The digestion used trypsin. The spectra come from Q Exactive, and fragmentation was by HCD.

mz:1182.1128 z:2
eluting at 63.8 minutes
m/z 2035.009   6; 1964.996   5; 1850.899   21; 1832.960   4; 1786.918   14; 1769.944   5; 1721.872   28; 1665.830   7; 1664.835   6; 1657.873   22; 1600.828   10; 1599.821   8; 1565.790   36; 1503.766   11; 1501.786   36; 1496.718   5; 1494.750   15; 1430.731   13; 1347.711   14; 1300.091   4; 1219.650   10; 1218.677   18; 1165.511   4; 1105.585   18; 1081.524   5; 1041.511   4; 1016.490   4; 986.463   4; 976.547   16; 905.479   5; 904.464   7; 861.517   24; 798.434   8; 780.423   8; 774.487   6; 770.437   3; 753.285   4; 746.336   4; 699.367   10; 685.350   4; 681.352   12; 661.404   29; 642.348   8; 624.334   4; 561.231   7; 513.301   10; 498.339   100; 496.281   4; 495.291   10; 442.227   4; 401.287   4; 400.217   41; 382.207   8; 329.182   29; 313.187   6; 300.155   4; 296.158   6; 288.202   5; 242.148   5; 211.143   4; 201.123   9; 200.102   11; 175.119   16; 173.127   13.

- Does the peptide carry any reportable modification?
  Yes. Mods: oxidation on M10.

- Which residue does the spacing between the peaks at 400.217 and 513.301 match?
  The spacing of 113.084 matches leucine or isoleucine (L/I), whose residue mass is 113.084.

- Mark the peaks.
  y(1) +R (175.119), y(2) +L (288.202), y(3) +L (401.287), y(4) +P (498.339), y(5) +Y (661.404), y(6) +L (774.487), y(7) +S (861.517), y(8) +D (976.547), y(9) +E (1105.585), y(10) +L (1218.677), y(11) +E (1347.711), y(12) +M(ox) (1494.750), y(13) +A (1565.790), y(14) +V (1664.835), y(15) +G (1721.872), y(16) +E (1850.899), b(2) +SI (201.123), b(3) +Q (329.182), b(4) +A (400.217), b(5) +L (513.301), b(6) +E (642.348), b(7) +G (699.367), b(8) +V (798.434), y(13)-CH4SO (1501.786), y(15)-CH4SO (1657.873), y(16)-CH4SO (1786.918), b(4)-H2O (382.207), b(5)-H2O (495.291), b(5)-NH3 (496.281), b(6)-H2O (624.334), b(7)-H2O (681.352), b(8)-H2O (780.423), a(2) (173.127), a(8) (770.437), int(QA) (200.102), int(PL) (211.143), int(IQ) (242.148), int(LEG) (300.155), int(IQA) (313.187), int(QALE) (442.227), y(14) 13C (1665.830)

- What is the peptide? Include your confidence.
  - SIQALEGVAM(ox)ELEDSLYPLLR (confidence 99%)

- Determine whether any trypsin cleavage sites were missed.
  There are none.

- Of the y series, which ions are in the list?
  y1, y2, y3, y4, y5, y6, y7, y8, y9, y10, y11, y12, y13, y14, y15 and y16.

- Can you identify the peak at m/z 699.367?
  The m/z 699.367 peak is b(7), meaning the first 7 residues (SIQALEG), charge 1+.